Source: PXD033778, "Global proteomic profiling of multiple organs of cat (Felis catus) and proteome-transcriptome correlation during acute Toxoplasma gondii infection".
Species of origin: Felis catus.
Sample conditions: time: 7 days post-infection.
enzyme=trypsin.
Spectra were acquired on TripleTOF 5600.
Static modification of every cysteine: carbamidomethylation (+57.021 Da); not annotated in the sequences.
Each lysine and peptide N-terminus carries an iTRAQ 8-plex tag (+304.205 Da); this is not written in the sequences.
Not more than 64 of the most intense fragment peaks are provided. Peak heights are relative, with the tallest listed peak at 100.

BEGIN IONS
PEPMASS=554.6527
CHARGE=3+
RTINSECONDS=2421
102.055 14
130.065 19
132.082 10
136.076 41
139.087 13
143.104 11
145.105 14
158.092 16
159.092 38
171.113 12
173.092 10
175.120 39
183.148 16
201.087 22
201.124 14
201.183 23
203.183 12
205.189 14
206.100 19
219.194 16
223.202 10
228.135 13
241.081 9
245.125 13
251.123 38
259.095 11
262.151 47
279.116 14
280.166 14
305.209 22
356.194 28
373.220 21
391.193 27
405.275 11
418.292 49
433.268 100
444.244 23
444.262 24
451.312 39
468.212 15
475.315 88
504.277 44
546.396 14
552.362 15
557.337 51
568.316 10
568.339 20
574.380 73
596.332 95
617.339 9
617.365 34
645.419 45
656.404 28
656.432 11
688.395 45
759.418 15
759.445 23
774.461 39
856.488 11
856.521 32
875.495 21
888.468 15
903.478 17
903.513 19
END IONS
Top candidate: LGVAEEAALLESR
Est. probability: 0.90
PTMs: only the fixed ones
Theoretical neutral mass: 1660.9303 Da
Error: +3.6 ppm
Cleavages seen: 12 of 12
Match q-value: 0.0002
Protein's organism: Felis catus
Measured neutral mass: 1660.936 Da
Stretches of unproven order: none
Ions assigned:
102.055 immonium E
158.092 y_1-NH3
175.120 y_1
228.135 internal GVA
245.125 y_2-NH3
262.151 y_2
391.193 y_3
418.292 b_1
475.315 b_2
504.277 y_4
546.396 a_3
574.380 b_3
617.365 y_5
645.419 b_4
688.395 y_6
759.445 y_7
774.461 b_5
888.468 y_8
903.513 b_6